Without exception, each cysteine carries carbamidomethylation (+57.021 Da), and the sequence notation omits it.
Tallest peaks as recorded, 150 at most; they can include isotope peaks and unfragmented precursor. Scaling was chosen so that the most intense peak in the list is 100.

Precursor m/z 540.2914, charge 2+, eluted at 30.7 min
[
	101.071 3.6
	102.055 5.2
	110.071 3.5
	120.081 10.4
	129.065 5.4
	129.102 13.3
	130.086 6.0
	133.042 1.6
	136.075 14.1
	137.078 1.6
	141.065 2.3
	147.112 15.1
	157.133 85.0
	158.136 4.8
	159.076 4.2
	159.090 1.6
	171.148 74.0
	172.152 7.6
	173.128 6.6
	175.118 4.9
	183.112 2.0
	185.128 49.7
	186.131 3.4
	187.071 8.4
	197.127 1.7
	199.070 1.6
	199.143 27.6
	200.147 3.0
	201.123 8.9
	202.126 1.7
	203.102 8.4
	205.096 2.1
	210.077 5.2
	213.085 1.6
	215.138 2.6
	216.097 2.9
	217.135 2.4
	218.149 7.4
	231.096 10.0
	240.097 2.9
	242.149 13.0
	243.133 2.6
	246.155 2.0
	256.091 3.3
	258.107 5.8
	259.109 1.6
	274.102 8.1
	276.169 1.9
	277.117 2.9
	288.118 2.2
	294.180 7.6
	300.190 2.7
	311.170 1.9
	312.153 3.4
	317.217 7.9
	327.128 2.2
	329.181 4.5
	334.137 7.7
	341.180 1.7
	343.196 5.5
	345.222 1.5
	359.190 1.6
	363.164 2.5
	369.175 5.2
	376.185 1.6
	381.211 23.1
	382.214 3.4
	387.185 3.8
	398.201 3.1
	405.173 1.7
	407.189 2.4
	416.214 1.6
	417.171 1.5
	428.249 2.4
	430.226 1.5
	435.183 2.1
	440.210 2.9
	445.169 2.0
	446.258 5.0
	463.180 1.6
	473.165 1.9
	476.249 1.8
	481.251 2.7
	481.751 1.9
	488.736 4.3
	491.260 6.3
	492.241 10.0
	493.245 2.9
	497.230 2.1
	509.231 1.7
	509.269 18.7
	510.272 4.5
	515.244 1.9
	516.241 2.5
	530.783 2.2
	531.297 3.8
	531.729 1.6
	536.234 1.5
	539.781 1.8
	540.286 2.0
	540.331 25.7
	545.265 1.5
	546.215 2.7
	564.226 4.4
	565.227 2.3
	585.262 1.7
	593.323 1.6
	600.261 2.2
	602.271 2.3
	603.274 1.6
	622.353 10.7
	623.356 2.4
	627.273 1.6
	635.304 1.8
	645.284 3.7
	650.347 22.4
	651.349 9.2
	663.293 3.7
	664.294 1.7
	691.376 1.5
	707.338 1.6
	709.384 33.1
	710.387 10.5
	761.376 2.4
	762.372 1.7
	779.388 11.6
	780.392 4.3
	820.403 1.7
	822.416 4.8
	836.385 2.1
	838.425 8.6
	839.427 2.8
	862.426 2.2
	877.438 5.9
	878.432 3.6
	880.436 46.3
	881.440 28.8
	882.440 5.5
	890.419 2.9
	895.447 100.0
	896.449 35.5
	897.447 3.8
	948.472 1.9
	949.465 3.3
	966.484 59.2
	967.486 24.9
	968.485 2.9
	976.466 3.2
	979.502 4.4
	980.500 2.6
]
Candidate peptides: {"LAGESIQSFK": "firm"}
Calculated monoisotopic mass: 1078.5659 Da | Matched intensity: 57% | Bond coverage: 9 of 9 | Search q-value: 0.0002 | Protein match: Uncharacterized protein LOC116303960 (LOC116303960, A0A6P8IT64) | Precursor neutral mass: 1078.568 Da | Specificity: one end was not made by the enzyme
Matched peaks:
147.112  y(1)
294.180  y(2)
381.211  y(3)
509.269  y(4)
622.353  y(5)
709.384  y(6)
838.425  y(7)
895.447  y(8)
966.484  y(9)
185.128  b(2)
242.149  b(3)
129.102  y(1)-H2O
130.086  y(1)-NH3
276.169  y(2)-H2O
491.260  y(4)-H2O
492.241  y(4)-NH3
691.376  y(6)-H2O
877.438  y(8)-H2O
948.472  y(9)-H2O
949.465  y(9)-NH3
440.210  b(5)-H2O
157.133  a(2)
540.286  prec++
129.065  AG internal
159.076  GE-CO internal
173.128  SI-CO internal
183.112  SI-H2O internal
187.071  GE internal
201.123  SI internal
216.097  QS internal
240.097  AGE-H2O internal
256.091  GES-H2O internal
258.107  AGE internal
274.102  GES internal
311.170  SIQ-H2O internal
329.181  SIQ internal
363.164  QSF internal
387.185  GESI internal
416.214  SIQS internal
476.249  IQSF internal
101.071  Q immonium
102.055  E immonium
120.081  F immonium
158.136  a(2) isotope
186.131  b(2) isotope
202.126  SI internal isotope
259.109  AGE internal isotope
382.214  y(3) isotope
493.245  y(4)-NH3 isotope
510.272  y(4) isotope
623.356  y(5) isotope
710.387  y(6) isotope
839.427  y(7) isotope
896.449  y(8) isotope
897.447  y(8) 2nd isotope
967.486  y(9) isotope
968.485  y(9) 2nd isotope

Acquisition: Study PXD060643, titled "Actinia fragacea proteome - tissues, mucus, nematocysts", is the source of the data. Sample source (organism): Actinia fragacea. Digestion protease: trypsin. Data acquired on Q Exactive HF.